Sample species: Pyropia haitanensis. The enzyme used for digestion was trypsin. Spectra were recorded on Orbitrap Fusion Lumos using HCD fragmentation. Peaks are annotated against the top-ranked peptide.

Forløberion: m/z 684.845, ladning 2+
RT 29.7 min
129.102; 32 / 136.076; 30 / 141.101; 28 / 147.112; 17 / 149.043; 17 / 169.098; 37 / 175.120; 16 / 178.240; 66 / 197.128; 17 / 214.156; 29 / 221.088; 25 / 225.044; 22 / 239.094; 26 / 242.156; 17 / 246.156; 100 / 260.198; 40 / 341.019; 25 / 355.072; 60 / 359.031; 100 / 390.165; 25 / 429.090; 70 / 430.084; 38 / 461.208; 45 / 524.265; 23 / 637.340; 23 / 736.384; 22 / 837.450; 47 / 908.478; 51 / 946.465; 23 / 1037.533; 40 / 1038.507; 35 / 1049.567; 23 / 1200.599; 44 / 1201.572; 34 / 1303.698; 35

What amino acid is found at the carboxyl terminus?
Residue: arginine (R).

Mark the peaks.
* 175.120 = y1 +R
* 246.156 = y2 +A
* 637.340 = y5 +LYN[Deamidated]
* 837.450 = y7 +TV
* 1037.533 = y9 +EA
* 1200.599 = y10 +Y
* 169.098 = b2 +AP
* 461.208 = b4 +YE
* 141.101 = a2
* 390.165 = internal PYE
* 136.076 = imm Y

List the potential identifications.
APYEATVLYN[Deamidated]AR
Assignment confidence: 98%

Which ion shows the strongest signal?
It is y2 at m/z 246.156: the last 2 residues (AR), charge 1+.

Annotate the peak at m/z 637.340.
The signal at m/z 637.340 is annotated y5: the last 5 residues (LYNAR), charge 1+.